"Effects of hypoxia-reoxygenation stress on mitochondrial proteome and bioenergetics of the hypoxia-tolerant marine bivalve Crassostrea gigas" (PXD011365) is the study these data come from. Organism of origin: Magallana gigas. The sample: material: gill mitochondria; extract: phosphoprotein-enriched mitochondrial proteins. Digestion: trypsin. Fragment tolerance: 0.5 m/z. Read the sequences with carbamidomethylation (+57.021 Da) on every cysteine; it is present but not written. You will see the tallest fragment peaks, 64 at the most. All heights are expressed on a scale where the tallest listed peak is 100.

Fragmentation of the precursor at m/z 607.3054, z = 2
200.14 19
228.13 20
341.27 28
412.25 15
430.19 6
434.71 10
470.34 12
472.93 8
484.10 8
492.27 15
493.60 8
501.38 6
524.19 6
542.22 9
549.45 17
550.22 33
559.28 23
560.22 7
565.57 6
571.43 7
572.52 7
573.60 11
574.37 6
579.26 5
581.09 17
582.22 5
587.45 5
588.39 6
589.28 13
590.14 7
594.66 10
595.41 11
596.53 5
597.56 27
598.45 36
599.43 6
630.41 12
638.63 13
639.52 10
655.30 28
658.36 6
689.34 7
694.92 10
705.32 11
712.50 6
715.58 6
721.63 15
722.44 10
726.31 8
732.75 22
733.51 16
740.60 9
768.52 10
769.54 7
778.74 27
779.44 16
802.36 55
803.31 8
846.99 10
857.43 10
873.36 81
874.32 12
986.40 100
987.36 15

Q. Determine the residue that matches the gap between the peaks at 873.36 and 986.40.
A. The spacing comes out at 113.04. That corresponds to leucine or isoleucine (L/I), residue mass 113.08.

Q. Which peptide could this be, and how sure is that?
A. NIIAFYDMAR (0.99)

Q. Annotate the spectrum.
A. 492.27 = y4+ | 655.30 = y5+ | 802.36 = y6+ | 873.36 = y7+ | 986.40 = y8+ | 550.22 = y9++ | 228.13 = b2+ | 341.27 = b3+ | 412.25 = b4+ | 559.28 = b5+ | 542.22 = b5-NH3+ | 705.32 = b6-NH3+ | 200.14 = a2+ | 598.45 = parent-H2O++ | 560.22 = b5+ isotope | 803.31 = y6+ isotope | 874.32 = y7+ isotope | 987.36 = y8+ isotope

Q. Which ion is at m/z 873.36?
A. What appears at m/z 873.36 is y7+, namely the last 7 residues (AFYDMAR), charge 1+.

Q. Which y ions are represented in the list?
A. y4, y5, y6, y7, y8 and y9.